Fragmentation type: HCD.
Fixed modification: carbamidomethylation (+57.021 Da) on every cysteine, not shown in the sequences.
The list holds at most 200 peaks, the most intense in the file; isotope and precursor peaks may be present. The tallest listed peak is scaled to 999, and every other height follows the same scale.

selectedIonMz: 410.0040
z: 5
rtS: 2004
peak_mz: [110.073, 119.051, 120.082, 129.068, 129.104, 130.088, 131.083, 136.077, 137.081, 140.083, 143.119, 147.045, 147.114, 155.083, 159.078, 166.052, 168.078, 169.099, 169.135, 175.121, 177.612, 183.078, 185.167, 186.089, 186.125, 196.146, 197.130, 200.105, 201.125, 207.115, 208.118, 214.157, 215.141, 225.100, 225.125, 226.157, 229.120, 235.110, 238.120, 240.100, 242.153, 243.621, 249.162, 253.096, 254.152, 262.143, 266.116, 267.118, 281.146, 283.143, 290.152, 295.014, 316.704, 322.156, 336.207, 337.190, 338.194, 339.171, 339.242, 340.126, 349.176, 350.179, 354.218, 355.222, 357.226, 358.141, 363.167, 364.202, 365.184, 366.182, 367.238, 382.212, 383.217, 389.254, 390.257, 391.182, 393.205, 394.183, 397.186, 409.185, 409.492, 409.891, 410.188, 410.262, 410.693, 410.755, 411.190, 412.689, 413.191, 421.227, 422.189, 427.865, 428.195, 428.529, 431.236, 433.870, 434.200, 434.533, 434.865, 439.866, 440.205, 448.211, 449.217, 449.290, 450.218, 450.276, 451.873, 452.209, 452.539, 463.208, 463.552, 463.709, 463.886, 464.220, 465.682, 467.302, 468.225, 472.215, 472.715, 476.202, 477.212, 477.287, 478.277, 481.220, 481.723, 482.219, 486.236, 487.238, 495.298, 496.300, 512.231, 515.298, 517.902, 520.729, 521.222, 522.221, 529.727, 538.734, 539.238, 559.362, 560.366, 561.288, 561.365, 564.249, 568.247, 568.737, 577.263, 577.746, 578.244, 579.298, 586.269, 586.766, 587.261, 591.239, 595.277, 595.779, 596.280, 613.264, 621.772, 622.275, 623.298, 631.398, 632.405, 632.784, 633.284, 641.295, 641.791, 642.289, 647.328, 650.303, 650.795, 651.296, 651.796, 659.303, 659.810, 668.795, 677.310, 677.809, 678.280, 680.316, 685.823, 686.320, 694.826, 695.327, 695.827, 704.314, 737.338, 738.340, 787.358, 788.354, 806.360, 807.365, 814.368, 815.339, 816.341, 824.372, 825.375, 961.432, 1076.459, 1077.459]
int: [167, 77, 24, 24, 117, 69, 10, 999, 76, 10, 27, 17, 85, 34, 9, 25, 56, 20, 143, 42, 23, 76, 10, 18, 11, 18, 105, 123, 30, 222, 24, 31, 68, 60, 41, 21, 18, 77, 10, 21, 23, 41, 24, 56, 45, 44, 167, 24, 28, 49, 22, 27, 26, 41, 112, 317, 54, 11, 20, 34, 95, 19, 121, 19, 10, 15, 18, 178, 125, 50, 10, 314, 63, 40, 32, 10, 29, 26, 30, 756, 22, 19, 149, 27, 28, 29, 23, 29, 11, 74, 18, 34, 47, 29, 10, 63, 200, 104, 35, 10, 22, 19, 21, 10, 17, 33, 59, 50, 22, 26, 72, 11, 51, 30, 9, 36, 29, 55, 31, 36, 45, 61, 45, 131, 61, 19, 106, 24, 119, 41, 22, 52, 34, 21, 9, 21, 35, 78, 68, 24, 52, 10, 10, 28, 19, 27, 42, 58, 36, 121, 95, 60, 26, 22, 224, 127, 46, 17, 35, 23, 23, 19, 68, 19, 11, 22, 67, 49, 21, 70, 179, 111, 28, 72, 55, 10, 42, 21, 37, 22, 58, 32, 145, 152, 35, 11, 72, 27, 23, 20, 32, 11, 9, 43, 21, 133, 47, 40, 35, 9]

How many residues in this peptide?
Number of residues: 19.

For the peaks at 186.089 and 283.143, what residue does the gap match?
The gap amounts to 97.054; the matching residue is proline (P) at residue mass 97.053.

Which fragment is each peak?
147.114	y1 +K
262.143	y2 +D
349.176	y3 +S
486.236	y4 +H
243.621	y4²⁺
623.298	y5 +H
680.316	y6 +G
737.338	y7 +G
824.372	y8 +S
412.689	y8²⁺
961.432	y9 +H
481.220	y9²⁺
1076.459	y10 +D
538.734	y10²⁺
595.277	y11²⁺ +L
397.186	y11³⁺
659.303	y12²⁺ +Q
694.826	y13²⁺ +A
463.552	y13³⁺
517.902	y14³⁺ +Y
186.089	b2 +QG
283.143	b3 +P
382.212	b4 +V
495.298	b5 +I
129.104	y1-H2O
130.088	y1-NH3
468.225	y4-H2O
235.110	y4-NH3²⁺
806.360	y8-H2O
472.215	y9-H2O²⁺
529.727	y10-H2O²⁺
586.269	y11-H2O²⁺
650.303	y12-H2O²⁺
650.795	y12-NH3²⁺
685.823	y13-H2O²⁺
168.078	b2-H2O
266.116	b3-NH3
364.202	b4-H2O
365.184	b4-NH3
477.287	b5-H2O
354.218	a4
467.302	a5
155.083	internal GP
169.135	internal PV-CO
197.130	internal PV
200.105	internal AQ
201.125	internal LD-CO
214.157	internal QL-CO
225.100	internal HS
229.120	internal LD
242.153	internal QL
253.096	internal DH
254.152	internal GPV
340.126	internal DHS
363.167	internal YAQ
366.182	internal LDH
367.238	internal GPVI
110.073	H immonium
136.077	Y immonium
137.081	Y immonium+i
267.118	b3-NH3+i
350.179	y3+i
355.222	a4+i
383.217	b4+i
413.191	y8²⁺+i
463.886	y13³⁺+i
464.220	y13³⁺+2i
472.715	y9-H2O²⁺+i
481.723	y9²⁺+i
487.238	y4+i
496.300	b5+i
539.238	y10²⁺+i
586.766	y11-H2O²⁺+i
595.779	y11²⁺+i
596.280	y11²⁺+2i
651.296	y12-NH3²⁺+i
651.796	y12-NH3²⁺+2i
659.810	y12²⁺+i
686.320	y13-H2O²⁺+i
695.327	y13²⁺+i
695.827	y13²⁺+2i
738.340	y7+i
807.365	y8-H2O+i
825.375	y8+i
1077.459	y10+i

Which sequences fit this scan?
- QGPVIYAQLDHSGGHHSDK: very high

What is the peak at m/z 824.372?
At m/z 824.372: y8, corresponding to the last 8 residues (SGGHHSDK), charge 1+.

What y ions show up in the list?
y1, y2, y3, y4, y5, y6, y7, y8, y9, y10, y11, y12, y13 and y14.

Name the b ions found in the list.
b2, b3, b4 and b5.

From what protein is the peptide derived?
Myelin protein zero-like protein 1 (MPZL1, O95297), residues 236 to 254.